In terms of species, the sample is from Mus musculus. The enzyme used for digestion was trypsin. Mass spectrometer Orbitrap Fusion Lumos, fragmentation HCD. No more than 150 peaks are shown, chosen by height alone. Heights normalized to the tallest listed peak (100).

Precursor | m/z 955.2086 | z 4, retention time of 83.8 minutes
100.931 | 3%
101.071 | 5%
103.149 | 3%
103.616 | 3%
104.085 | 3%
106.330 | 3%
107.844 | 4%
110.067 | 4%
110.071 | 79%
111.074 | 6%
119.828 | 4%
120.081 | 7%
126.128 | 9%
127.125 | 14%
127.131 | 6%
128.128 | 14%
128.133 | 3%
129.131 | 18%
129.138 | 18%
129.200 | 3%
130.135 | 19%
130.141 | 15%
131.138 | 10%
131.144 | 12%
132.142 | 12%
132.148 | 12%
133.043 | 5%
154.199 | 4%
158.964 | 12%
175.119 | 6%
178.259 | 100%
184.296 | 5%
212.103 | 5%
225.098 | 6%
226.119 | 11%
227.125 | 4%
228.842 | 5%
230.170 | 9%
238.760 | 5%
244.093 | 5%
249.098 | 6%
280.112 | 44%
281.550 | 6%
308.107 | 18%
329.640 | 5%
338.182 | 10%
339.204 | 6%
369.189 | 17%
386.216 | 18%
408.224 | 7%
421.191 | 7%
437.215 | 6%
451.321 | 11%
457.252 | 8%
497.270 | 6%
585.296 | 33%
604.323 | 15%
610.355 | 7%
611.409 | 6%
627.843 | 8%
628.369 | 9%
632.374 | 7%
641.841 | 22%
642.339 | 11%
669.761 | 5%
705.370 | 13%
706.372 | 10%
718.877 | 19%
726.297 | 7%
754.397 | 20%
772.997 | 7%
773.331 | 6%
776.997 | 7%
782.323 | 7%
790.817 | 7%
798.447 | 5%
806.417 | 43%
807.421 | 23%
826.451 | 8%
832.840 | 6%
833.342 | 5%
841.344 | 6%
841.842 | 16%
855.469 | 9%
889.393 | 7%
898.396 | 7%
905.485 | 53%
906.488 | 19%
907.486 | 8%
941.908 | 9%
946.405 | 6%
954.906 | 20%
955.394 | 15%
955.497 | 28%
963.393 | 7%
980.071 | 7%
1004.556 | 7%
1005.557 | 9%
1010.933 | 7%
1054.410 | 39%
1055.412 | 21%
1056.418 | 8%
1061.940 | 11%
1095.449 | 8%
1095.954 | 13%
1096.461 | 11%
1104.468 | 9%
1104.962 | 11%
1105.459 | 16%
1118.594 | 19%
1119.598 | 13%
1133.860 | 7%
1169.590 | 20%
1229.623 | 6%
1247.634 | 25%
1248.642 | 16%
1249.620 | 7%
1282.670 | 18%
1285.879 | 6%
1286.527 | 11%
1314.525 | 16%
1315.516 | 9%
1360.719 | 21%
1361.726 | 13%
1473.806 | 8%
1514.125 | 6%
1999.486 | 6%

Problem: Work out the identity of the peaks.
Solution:
175.12 → y1 +R
386.22 → y3 +PN
457.25 → y4 +A
604.32 → y5 +F
705.37 → y6 +T
806.42 → y7 +T
905.49 → y8 +V
1004.56 → y9 +V
1118.59 → y10 +N
1247.63 → y11 +E
1360.72 → y12 +I
1473.81 → y13 +L
308.11 → b2 +C[Carbamidomethyl]F
421.19 → b3 +I
1054.41 → b8
1314.53 → b10 +PY
726.30 → b11 2+ +H
790.82 → b12 2+ +E
841.34 → b13 2+ +T
1104.47 → b18 2+
782.32 → b19 3+ +H
369.19 → y3-NH3
1229.62 → y11-H2O
1095.45 → b18-H2O 2+
1095.95 → b18-NH3 2+
280.11 → a2
1286.53 → a10
212.10 → internal-NP
225.10 → internal-SH
244.09 → internal-EN
338.18 → internal-SHL
110.07 → immonium H
120.08 → immonium F
133.04 → immonium C(cam)
126.13 → reporter
127.13 → reporter
127.13 → reporter
128.13 → reporter
128.13 → reporter
129.13 → reporter
129.14 → reporter
130.14 → reporter
130.14 → reporter
131.14 → reporter
131.14 → reporter
132.14 → reporter
132.15 → reporter
111.07 → immonium H isotope
706.37 → y6 isotope
807.42 → y7 isotope
906.49 → y8 isotope
907.49 → y8 2nd isotope
1005.56 → y9 isotope
1055.41 → b8 isotope
1056.42 → b8 2nd isotope
1096.46 → b18-NH3 2+ isotope
1104.96 → b18 2+ isotope
1105.46 → b18 2+ 2nd isotope
1119.60 → y10 isotope
1248.64 → y11 isotope
1361.73 → y12 isotope

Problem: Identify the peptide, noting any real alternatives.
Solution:
  C[Carbamidomethyl]FIC[Carbamidomethyl]DSRDPYHETLNPDSHLIENVVTTFAPNR - probable